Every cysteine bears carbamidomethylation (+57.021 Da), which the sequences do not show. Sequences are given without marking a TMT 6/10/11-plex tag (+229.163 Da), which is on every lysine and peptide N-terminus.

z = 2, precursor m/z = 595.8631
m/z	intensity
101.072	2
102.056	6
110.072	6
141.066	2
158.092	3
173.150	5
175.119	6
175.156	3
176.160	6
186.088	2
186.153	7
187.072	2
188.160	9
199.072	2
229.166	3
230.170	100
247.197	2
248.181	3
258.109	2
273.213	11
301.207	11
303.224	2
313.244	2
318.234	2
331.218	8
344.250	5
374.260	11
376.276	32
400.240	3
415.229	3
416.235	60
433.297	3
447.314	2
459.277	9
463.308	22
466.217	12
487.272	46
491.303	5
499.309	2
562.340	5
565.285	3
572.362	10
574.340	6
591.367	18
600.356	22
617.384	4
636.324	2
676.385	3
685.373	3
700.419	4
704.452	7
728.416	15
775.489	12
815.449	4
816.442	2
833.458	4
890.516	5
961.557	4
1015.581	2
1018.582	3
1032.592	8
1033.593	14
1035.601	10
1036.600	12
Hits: {"ADAIQSK": "99%"}
Modifications: only the fixed ones | Chemical formula: C46[13C]8H93N11[15N]2O16 | Monoisotopic mass: 1189.7072 Da | Precursor error: +3.7 ppm | Explained intensity: 66% | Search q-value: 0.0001 | Protein match: Spectrin beta chain, erythrocytic (Sptb, P15508) | Residues: 1862-1868 | Protein's organism: Mus musculus | Order not shown by the fragments: none
Identified fragments: 230.170 is cleaved tag | 416.235 is b2+ | 487.272 is b3+ | 376.276 is y1+ | 463.308 is y2+ | 600.356 is b4+ | 591.367 is y3+ | 728.416 is b5+ | 775.489 is y5+ | 301.207 is b1+ | 273.213 is a1+ | 572.362 is a4+ | 459.277 is a3+ | 704.452 is y4+ | 574.340 is y3-NH3+ | 890.516 is y6+ | 700.419 is a5+ | 815.449 is b6+ | 187.072 is int(DA) | 101.072 is Imm-Q

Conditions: The analysed material came from Mus musculus. Sample details: material: skeletal muscle. The peptides come from proteins digested with trypsin. What were the spectra measured on? Q Exactive HF.